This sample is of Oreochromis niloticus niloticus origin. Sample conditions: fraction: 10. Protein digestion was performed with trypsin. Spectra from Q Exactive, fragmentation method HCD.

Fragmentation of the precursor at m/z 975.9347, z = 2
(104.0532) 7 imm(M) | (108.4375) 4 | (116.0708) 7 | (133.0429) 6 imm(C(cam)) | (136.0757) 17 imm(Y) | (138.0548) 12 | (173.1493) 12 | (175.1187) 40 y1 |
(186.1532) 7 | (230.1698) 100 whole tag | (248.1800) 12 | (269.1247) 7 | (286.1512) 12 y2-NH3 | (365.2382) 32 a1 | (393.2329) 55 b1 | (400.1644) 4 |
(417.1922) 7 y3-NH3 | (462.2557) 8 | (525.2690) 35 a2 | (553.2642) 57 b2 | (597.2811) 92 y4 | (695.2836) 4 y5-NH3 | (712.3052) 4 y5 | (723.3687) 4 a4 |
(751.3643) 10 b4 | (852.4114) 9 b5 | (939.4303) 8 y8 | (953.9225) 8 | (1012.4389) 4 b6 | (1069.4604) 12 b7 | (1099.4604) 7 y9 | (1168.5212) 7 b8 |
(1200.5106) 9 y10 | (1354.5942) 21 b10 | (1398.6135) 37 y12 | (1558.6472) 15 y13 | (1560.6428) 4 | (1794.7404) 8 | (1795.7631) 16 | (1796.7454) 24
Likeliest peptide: [TMT6plex]-YC[Carbamidomethyl]PTTC[Carbamidomethyl]GVADYMQR - 0.99
Elemental formula: C79[13C]4H128N21[15N]O26S3; Calculated monoisotopic mass: 1949.8637 Da; Intensity explained: 82%; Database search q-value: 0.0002; Protein match: Fibrinogen gamma chain (FGG, I3JVB3); Precursor neutral mass: 1949.855 Da